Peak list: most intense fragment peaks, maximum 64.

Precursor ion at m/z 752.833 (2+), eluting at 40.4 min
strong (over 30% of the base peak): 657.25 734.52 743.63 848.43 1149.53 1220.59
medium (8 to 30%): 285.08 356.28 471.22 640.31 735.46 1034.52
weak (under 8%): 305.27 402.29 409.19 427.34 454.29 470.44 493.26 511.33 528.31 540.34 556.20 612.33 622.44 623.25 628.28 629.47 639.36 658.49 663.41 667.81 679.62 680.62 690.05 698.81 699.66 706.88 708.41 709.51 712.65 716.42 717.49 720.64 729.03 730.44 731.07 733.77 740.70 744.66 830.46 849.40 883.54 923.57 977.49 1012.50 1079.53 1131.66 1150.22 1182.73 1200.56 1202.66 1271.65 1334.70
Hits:
- (cam)-INADGEPEEGMASK (65%)
Measured neutral mass: 1503.651 Da
Peaks accounted for: y3 +ASK 305.27, y5 +GM 493.26, y6 +E 622.44, y8 +PE 848.43, y9 +E 977.49, y10 +G 1034.52, y11 +D 1149.53, y12 +A 1220.59, y13 +N 1334.70, y13²⁺ 667.81, b2 +(cam)-IN 285.08, b3 +A 356.28, b4 +D 471.22, b5 +G 528.31, b6 +E 657.25, b8 +PE 883.54, b9 +E 1012.50, b11 +GM 1200.56, b12 +A 1271.65, y8-H2O 830.46, b4-NH3 454.29, b5-NH3 511.33, b6-H2O 639.36, b6-NH3 640.31, precursor-H2O²⁺ 743.63, y8 13C 849.40

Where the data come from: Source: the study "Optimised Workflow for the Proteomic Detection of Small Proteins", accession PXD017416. Organism(s): Bacillus subtilis subsp. subtilis str. 168. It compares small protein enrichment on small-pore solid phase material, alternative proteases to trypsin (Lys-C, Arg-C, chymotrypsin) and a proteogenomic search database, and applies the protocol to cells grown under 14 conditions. Conditions of this sample: strain: 168 trp+; material: cells; extract: trypsin digest; method: LTQ Orbitrap Elite, CID. Digestion: trypsin. Fragmentation method: CID. Fragments were measured at unit resolution, so match them within 0.5 m/z.